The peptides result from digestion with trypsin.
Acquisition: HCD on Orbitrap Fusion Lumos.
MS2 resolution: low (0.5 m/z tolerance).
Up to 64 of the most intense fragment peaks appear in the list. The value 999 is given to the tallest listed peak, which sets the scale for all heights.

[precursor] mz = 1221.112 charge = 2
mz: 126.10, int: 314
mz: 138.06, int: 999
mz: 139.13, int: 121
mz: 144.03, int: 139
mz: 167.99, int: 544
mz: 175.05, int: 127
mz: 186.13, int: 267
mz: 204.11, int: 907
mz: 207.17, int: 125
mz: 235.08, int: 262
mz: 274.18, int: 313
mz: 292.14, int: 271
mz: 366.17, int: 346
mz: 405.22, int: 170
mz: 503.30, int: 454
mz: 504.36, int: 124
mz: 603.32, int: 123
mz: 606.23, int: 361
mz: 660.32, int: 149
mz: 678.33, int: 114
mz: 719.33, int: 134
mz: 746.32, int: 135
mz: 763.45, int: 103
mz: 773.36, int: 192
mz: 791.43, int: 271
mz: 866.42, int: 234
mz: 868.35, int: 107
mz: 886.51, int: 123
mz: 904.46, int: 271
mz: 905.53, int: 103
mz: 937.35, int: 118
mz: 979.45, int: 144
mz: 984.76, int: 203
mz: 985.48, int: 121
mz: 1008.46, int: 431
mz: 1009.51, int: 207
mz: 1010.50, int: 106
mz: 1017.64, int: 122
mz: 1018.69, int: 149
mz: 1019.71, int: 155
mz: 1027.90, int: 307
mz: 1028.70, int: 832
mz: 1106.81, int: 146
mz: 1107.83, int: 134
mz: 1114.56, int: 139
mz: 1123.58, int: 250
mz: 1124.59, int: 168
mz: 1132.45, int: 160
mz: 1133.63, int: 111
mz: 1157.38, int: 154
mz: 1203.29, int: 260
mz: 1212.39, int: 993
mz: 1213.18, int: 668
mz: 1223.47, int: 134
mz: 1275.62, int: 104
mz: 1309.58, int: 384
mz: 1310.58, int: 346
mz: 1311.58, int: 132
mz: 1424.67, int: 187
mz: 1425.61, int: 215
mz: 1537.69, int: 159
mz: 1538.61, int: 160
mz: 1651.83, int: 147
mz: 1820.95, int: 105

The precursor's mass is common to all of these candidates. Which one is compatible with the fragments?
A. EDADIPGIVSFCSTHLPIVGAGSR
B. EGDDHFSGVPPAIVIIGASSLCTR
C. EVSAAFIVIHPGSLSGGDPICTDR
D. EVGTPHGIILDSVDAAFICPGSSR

Candidate D: EVGTPHGIILDSVDAAFICPGSSR. Count the b and y ions that match: 3 for A, 2 for B, 4 for C and 22 for D.

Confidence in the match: 0.99
Marked peaks: [(1212.39, "parent-H2O^2+"), (503.30, "y5"), (1008.46, "y10"), (1309.58, "y13"), (606.23, "y6"), (1310.58, "y13 M+1"), (1027.90, "y20^2+"), (791.43, "b8"), (904.46, "b9"), (1123.58, "y11"), (866.42, "y8"), (1009.51, "y10 M+1"), (773.36, "b8-H2O"), (1424.67, "y14"), (1124.59, "y11 M+1"), (1538.61, "y15 M+1"), (1132.45, "b11"), (1537.69, "y15"), (660.32, "b7-H2O"), (1018.69, "b20^2+"), (979.45, "y19^2+"), (1114.56, "b11-H2O"), (719.33, "y7"), (175.05, "y1"), (504.36, "y5 M+1"), (886.51, "b9-H2O"), (603.32, "b6-H2O"), (1017.64, "b10"), (937.35, "y9"), (678.33, "b7"), (1133.63, "b11 M+1"), (1820.95, "y18"), (763.45, "a8"), (905.53, "b9 M+1")]